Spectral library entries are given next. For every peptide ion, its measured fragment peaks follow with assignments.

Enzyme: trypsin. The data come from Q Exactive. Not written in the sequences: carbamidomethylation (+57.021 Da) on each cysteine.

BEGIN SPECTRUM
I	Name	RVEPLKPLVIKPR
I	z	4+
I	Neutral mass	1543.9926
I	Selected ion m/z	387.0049
1) 100.076 | 1
2) 101.107 | 2 Imm-K
3) 102.055 | 8 Imm-E
4) 110.072 | 1
5) 112.087 | 5 Imm-R-NH3
6) 114.103 | 1
7) 115.087 | 4
8) 116.071 | 3
9) 129.066 | 1
10) 129.102 | 100
11) 130.050 | 1
12) 130.087 | 2
13) 136.590 | 2 y2++
14) 140.081 | 4
15) 143.118 | 1
16) 147.113 | 4
17) 152.143 | 1
18) 157.108 | 5 y1-H2O
19) 157.133 | 1
20) 158.092 | 4 y1-NH3
21) 169.133 | 2
22) 175.119 | 32 y1
23) 181.133 | 1
24) 183.113 | 1
25) 183.149 | 43 PL-CO internal
26) 185.165 | 5 LV-CO internal
27) 192.123 | 1 y3-NH3++
28) 197.128 | 3
29) 197.165 | 2
30) 209.128 | 2
31) 211.143 | 30 PL internal
32) 213.123 | 1
33) 213.161 | 2 LV internal
34) 218.637 | 1
35) 226.155 | 2 KP internal
36) 228.184 | 5 a2
37) 230.149 | 1
38) 239.149 | 2 b2-NH3
39) 242.186 | 4 LK internal
40) 244.165 | 1
41) 254.162 | 2 y2-H2O
42) 255.144 | 11 y2-NH3
43) 256.176 | 15 b2
44) 258.145 | 2
45) 261.194 | 2
46) 272.171 | 52 y2
47) 306.712 | 2 y5++
48) 310.212 | 9 PLV internal
49) 310.728 | 2
50) 321.228 | 2
51) 334.703 | 1
52) 339.239 | 4 PLK internal
53) 340.198 | 1
54) 357.224 | 9 a3
55) 363.254 | 2 y6++
56) 364.245 | 1
57) 367.204 | 2 b3-H2O
58) 368.191 | 2 b3-NH3
59) 375.234 | 1
60) 383.239 | 3 y3-NH3
61) 385.219 | 39 b3
62) 393.284 | 1
63) 396.259 | 1
64) 400.266 | 28 y3
65) 409.764 | 1
66) 410.755 | 6 b7++
67) 411.781 | 11 y7++
68) 417.222 | 2
69) 418.769 | 1
70) 423.296 | 1 PLVI internal
71) 438.309 | 2 KPLV internal
72) 445.792 | 2
73) 453.299 | 5
74) 466.821 | 1
75) 467.296 | 6 b8++
76) 475.828 | 3 y8++
77) 482.272 | 7 b4
78) 502.834 | 5
79) 513.350 | 28 y4
80) 516.831 | 2 b9++
81) 528.251 | 1
82) 545.278 | 2
83) 549.369 | 1
84) 567.360 | 17 a5
85) 578.330 | 1 b5-NH3
86) 594.372 | 1
87) 595.355 | 15 b5
88) 612.414 | 18 y5
89) 648.439 | 2 PLKPLV internal
90) 706.425 | 2 b6-NH3
91) 723.450 | 15 b6
92) 725.502 | 8 y6
93) 794.527 | 2
94) 808.534 | 1
95) 822.547 | 14 y7
96) 836.535 | 3
END SPECTRUM
Probability: 99%